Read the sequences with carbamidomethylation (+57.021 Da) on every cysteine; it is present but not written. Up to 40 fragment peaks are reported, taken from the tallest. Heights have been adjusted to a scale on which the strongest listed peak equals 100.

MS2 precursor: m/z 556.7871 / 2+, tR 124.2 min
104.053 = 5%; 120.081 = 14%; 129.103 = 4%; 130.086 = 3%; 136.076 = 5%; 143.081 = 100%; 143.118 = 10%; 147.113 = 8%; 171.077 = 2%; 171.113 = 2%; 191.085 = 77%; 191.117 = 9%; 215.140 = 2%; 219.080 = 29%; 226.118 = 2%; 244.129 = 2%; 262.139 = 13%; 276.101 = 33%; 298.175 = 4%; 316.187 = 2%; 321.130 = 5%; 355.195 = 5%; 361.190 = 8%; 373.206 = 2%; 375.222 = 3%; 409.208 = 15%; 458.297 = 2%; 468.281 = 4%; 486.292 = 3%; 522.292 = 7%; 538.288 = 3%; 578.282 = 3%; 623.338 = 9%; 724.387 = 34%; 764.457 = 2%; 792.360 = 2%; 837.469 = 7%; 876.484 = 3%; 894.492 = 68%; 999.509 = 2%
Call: SMGITTLFDK, very high
Chemical formula: C49H81N11O16S | Monoisotopic mass: 1111.5583 Da | Precursor mass error: +1.2 ppm | Bonds covered: 8 of 9 | Observed mass: 1111.560 Da | Order not shown by the fragments: S1-M2
Assigned peaks:
- 104.053: Imm-M
- 120.081: Imm-F
- 129.103: y1-H2O
- 130.086: y1-NH3
- 143.118: internal GI-CO
- 147.113: y1
- 171.113: internal GI
- 191.085: a2
- 215.140: internal IT
- 219.080: b2
- 244.129: y2-H2O
- 262.139: y2
- 276.101: b3
- 298.175: internal ITT-H2O
- 316.187: internal ITT
- 373.206: internal GITT
- 409.208: y3
- 522.292: y4
- 623.338: y5
- 724.387: y6
- 837.469: y7
- 876.484: y8-H2O
- 894.492: y8

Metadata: Species sampled: Macaca mulatta. Recorded for this sample: material: cerebrospinal fluid. The digestion used trypsin. Recorded with HCD fragmentation (instrument: Q Exactive).